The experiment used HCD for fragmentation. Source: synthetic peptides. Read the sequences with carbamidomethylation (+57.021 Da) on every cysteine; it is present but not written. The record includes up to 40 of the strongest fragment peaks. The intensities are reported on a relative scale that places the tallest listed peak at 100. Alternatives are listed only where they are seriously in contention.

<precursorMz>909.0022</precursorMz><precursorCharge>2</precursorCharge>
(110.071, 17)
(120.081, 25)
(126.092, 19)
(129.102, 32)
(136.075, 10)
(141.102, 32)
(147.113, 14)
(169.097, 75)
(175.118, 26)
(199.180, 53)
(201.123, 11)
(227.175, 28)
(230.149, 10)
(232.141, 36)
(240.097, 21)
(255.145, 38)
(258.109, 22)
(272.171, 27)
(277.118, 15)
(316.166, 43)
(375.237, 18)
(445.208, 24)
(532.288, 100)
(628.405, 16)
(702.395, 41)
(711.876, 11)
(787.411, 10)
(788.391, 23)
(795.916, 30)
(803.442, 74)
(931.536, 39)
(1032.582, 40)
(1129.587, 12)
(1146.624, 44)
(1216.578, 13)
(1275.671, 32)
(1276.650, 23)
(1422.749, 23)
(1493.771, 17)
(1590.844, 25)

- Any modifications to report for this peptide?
  No modifications to list.

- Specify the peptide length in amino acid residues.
  The peptide is 16 residues long.

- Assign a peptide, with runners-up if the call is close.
  1) LLPAFENTKTGIPYPR	firm

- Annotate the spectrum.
  532.288 is y4 | 169.097 is int(PA) | 803.442 is y7 | 199.180 is a2 | 1146.624 is y10 | 316.166 is int(PAF) | 702.395 is y6 | 1032.582 is y9 | 931.536 is y8 | 255.145 is y2-NH3 | 141.102 is int(PA-CO) | 1275.671 is y11 | 795.916 is y14^2 | 227.175 is b2 | 272.171 is y2 | 175.118 is y1 | 1590.844 is y14 | 120.081 is immonium F | 445.208 is int(PAFE) | 1422.749 is y12 | 1493.771 is y13 | 277.118 is int(FE) | 1129.587 is y10-NH3 | 711.876 is y12^2 | 787.411 is y14-NH3^2 | 230.149 is int(TK) | 136.075 is immonium Y

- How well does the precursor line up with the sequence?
  That is an error of +0.8 ppm, since the calculated m/z is 909.0014.

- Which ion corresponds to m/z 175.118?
  m/z 175.118, ion y1, the last residue (R), charge 1+.